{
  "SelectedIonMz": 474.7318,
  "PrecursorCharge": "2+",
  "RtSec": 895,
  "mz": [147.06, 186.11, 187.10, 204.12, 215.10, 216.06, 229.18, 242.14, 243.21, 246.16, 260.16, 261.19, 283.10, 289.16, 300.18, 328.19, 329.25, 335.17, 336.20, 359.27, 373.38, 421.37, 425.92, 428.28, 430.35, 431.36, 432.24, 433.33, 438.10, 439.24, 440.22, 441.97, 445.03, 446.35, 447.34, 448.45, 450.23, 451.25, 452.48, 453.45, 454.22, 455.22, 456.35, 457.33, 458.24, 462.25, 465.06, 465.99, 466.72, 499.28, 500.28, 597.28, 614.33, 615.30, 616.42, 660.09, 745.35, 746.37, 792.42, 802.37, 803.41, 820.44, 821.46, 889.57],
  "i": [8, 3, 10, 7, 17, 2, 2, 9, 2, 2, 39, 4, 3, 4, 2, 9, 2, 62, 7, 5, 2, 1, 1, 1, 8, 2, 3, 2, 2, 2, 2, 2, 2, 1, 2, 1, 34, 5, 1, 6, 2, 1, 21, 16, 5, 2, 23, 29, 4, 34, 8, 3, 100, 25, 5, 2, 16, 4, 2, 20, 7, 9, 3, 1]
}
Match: RINDDMGK
Reliability: 0.99
Elemental formula: C37H65N13O14S
Calculated monoisotopic mass: 947.4495 Da
Bonds covered: 5 of 7
From protein: UDP-N-acetyl-D-galactosamine dehydrogenase (SAMN02745229_01345, A0A1M5XVC5)
Species: Butyrivibrio fibrisolvens
Fragment assignments: b5 614.33 | y3 335.17 | y4 450.23 | b4 499.28 | precursor-H2O++ 465.99 | b5 isotope 615.30 | b7 802.37 | b6 745.35 | y2-NH3 187.10 | a2 242.14 | y1 147.06 | b4 isotope 500.28 | y2 204.12 | b7 isotope 803.41 | y4 isotope 451.25 | b6 isotope 746.37 | b5-NH3 597.28 | y5++ 283.10 | y4-H2O 432.24 | y2-H2O 186.11

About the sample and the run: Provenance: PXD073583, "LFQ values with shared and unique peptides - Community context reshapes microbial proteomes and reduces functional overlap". Conditions of this sample: medium: YCFA medium. The proteins had been digested by trypsin. These are CID spectra. Fragments were measured at unit resolution, so match them within 0.5 m/z.